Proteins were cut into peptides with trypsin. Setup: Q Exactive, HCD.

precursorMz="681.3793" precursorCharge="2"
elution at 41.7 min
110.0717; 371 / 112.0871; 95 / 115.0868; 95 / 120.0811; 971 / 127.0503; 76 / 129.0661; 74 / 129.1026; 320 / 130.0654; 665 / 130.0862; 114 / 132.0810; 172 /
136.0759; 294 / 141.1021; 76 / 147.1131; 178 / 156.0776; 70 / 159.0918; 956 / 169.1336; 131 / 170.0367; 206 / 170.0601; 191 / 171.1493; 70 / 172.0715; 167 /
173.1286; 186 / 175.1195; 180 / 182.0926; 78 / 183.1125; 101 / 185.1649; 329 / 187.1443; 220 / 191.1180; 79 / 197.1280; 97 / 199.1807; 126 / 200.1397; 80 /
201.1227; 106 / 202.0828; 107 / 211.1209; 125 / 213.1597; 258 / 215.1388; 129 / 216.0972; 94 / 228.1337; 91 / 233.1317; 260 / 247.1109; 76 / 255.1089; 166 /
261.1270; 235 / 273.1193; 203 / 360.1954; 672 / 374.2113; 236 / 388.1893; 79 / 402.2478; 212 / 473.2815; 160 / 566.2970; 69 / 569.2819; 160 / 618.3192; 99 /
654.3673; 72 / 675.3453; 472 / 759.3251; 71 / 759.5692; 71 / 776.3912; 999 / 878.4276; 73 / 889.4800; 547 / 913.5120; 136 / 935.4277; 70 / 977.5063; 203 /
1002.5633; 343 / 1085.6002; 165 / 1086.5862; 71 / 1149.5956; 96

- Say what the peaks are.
  175.1195 y1, 402.2478 y3, 618.3192 y5, 675.3453 y6, 776.3912 y7, 889.4800 y8, 1002.5633 y9, 1149.5956 y10, 213.1597 b2, 360.1954 b3, 473.2815 b4, 1085.6002 y10-CH4SO, 566.2970 y10-H2O 2+, 185.1649 a2, 374.2113 int(M[Oxidation]LL), 112.0871 Imm-R-NH3

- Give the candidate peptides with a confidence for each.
  LVM[Oxidation]LLTGTDNIR
Confidence: 99%

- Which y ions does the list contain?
  y1, y3, y5, y6, y7, y8, y9 and y10.

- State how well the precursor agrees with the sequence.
  The m/z should be 681.3765 in theory, so the error is +4.1 ppm.

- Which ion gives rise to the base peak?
  Assignment for m/z 776.3912: y7, i.e. the last 7 residues (TGTDNIR), charge 1+.

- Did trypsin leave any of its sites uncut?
  Missed sites: 0.